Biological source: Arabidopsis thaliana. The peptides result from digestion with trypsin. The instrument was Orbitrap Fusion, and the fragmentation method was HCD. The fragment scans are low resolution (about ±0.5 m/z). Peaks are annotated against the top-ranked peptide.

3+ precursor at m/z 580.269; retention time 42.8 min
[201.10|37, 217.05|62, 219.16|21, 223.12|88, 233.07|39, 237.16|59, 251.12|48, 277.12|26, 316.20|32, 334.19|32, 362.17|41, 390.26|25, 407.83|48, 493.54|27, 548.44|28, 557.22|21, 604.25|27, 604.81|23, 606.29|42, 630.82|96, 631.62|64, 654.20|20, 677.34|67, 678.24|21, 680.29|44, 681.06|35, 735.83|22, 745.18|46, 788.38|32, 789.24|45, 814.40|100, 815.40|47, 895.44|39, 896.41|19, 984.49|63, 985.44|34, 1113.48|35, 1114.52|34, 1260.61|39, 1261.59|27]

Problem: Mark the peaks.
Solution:
390.26	y3+
606.29	y5+
677.34	y6+
814.40	y7+
407.83	y7++
984.49	y9+
1113.48	y10+
557.22	y10++
1260.61	y11+
630.82	y11++
680.29	y12++
745.18	y13++
788.38	y14++
251.12	b2+
548.44	y10-H2O++
735.83	y13-H2O++
233.07	b2-H2O+
362.17	b3-H2O+
223.12	a2+
678.24	y6+ M+1
815.40	y7+ M+1
985.44	y9+ M+1
1261.59	y11+ M+1

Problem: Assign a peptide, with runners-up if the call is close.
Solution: YSEVFEGIHATDNEK
Reliability: almost certain